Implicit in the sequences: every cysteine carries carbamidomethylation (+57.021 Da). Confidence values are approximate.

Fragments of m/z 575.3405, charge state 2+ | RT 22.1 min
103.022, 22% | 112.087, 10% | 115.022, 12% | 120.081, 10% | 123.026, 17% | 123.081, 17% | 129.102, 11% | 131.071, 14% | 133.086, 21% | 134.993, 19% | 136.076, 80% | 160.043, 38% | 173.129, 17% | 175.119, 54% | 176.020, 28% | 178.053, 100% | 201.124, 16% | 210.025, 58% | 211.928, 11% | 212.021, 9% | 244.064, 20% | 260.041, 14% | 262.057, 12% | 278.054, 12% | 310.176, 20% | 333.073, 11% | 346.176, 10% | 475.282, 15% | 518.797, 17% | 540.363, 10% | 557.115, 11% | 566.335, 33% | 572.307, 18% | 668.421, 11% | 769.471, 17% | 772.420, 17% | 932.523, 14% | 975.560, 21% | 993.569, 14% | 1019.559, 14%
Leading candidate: LSYTQLLRR [fairly high, 90%]
Elemental formula: C51H88N16O14 | Calculated monoisotopic mass: 1148.6666 Da | Backbone bonds with an ion: 3 of 8 | Protein match: Plectin (PLEC, Q15149) | Protein positions: 3992-4000 | Species: Homo sapiens | Residues the ladder does not order: Y3-R8
Peak labels: 112.087 [immonium R-NH3]; 136.076 [immonium Y]; 173.129 [a2]; 175.119 [y1]; 201.124 [b2]; 346.176 [b3-H2O]; 475.282 [y7²⁺]; 518.797 [y8²⁺]; 540.363 [y4-NH3]; 566.335 [p-H2O²⁺]; 668.421 [y5-NH3]; 769.471 [y6-NH3]; 932.523 [y7-NH3]; 975.560 [b8]; 1019.559 [y8-NH3]

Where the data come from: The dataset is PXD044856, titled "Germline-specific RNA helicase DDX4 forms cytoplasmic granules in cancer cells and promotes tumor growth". The material is from Homo sapiens. The study examines the germline-specific RNA helicase DDX4, which forms cytoplasmic ribonucleoprotein granules in tumors, and identifies its interacting proteins. DDX4 was immunoprecipitated in duplicate and compared with a control IgG immunoprecipitation, followed by LC-MS/MS. Sample conditions: treatment: control IgG immunoprecipitation; extract: immunoprecipitate. Digestion: trypsin. The peptide ions were fragmented by HCD; the mass spectrometer was LTQ Orbitrap Elite.